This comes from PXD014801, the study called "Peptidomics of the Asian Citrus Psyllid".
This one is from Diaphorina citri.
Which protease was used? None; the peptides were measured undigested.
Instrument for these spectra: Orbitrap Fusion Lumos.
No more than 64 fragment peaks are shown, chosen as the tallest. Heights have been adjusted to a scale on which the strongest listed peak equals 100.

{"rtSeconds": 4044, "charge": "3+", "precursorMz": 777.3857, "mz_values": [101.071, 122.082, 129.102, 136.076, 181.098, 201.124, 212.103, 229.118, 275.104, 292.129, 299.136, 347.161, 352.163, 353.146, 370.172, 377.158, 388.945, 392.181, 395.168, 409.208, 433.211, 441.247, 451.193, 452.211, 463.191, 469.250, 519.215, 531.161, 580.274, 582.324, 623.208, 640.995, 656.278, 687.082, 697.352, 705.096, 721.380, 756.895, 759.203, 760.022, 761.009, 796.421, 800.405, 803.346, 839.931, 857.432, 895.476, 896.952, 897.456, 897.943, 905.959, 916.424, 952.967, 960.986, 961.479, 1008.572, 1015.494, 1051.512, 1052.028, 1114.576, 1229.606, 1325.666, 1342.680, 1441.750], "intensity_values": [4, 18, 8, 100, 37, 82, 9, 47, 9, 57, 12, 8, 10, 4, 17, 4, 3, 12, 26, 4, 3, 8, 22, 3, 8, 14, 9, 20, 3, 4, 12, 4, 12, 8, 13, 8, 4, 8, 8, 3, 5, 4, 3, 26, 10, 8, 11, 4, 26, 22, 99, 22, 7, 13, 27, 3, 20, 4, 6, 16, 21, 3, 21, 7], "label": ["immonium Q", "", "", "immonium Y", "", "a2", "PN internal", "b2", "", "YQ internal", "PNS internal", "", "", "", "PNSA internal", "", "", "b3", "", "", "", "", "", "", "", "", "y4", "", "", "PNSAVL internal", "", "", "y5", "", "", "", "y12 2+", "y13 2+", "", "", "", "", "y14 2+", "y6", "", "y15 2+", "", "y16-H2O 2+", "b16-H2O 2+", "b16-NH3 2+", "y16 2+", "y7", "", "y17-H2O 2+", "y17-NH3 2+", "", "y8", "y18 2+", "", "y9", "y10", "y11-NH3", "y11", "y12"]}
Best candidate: DIYQPNSAVLDVVIFHRDDN
How sure: 0.99
Not ruled out: none found
Modifications: none
Formula: C103H156N28O34
Explained intensity: 70%
Cleavages seen: 15 of 19
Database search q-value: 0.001
Taxon: Diaphorina citri
Precursor neutral mass: 2329.135 Da
Residues whose order the peaks leave open: D1-I2, R17-N20